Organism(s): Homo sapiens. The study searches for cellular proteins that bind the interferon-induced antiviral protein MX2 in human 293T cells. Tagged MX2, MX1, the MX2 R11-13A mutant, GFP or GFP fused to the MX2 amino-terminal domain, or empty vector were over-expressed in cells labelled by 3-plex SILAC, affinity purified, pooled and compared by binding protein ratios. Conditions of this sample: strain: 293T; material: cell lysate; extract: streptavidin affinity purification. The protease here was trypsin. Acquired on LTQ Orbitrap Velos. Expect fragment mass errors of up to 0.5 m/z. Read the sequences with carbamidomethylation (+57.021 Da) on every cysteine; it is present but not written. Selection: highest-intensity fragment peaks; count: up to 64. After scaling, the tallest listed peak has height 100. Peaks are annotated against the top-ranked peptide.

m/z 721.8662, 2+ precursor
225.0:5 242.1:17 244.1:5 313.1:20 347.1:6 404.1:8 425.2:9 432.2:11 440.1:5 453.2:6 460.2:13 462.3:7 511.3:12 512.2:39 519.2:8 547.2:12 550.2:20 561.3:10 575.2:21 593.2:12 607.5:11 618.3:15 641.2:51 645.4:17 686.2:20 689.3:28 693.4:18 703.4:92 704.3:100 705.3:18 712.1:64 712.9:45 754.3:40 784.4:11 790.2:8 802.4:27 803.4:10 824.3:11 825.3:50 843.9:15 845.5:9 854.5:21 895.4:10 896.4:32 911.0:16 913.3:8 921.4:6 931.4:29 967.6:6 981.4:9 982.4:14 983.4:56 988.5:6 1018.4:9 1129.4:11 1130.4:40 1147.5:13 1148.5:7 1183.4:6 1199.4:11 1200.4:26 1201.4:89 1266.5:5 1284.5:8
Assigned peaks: y3 +CNK(+4) = 425.2, y4 +S = 512.2, y5 +E = 641.2, y6 +I = 754.3, y7 +A = 825.3, y8 +A = 896.4, y9 +S = 983.4, y10 +F = 1130.4, y11 +A = 1201.4, b2 +LQ = 242.1, b3 +A = 313.1, b4 +F = 460.2, b5 +S = 547.2, b6 +A = 618.3, b7 +A = 689.3, b8 +I = 802.4, b9 +E = 931.4, b10 +S = 1018.4, y7-H2O++ = 404.1, y11-H2O = 1183.4, b2-NH3 = 225.0, b8-H2O = 784.4, b9-H2O = 913.3, a4 = 432.2, a5 = 519.2, b8 iso1 = 803.4
Putative peptide: LQAFSAAIESCNK(+4)
Certainty: 0.99
Chemical formula: C61H95[2H]4N17O21S
Precursor mass error: +0.4 ppm
Intensity explained: 48%
Cleavages seen: 9 of 12
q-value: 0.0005
Protein match: Peptidyl-prolyl cis-trans isomerase FKBP4 (FKBP4, Q02790)
Protein positions: 332-344
Taxon: Homo sapiens
Observed mass: 1441.718 Da